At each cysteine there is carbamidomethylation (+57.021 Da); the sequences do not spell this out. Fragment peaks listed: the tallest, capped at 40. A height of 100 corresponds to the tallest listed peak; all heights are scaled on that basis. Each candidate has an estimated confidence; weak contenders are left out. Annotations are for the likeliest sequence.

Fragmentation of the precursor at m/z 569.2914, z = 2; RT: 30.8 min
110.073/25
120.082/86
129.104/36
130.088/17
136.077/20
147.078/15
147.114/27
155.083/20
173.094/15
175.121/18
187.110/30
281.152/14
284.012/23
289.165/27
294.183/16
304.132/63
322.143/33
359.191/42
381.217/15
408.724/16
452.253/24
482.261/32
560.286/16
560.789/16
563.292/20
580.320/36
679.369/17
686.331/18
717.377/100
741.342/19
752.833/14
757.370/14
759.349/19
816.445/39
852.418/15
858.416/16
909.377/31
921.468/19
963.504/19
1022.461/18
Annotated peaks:
147.114	y1
294.183	y2
381.217	y3
452.253	y4
580.320	y5
717.377	y6
359.191	y6^2
816.445	y7
408.724	y7^2
482.261	y8^2
322.143	b3
686.331	b6
757.370	b7
129.104	y1-H2O
130.088	y1-NH3
563.292	y5-NH3
304.132	b3-H2O
147.078	a2
560.286	precursor-H2O^2
110.073	Imm-H
120.082	Imm-F
560.789	precursor-H2O^2+i
Putative IDs:
  SSFVHQASFK, probability 0.99
Mods: none
Formula: C52H76N14O15
Mass error: +6.0 ppm
Bonds covered: 8 of 9
Protein: E3 SUMO-protein ligase RanBP2 (RANBP2, P49792)

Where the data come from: This sample is of Homo sapiens origin. Note that fragmentation was by HCD.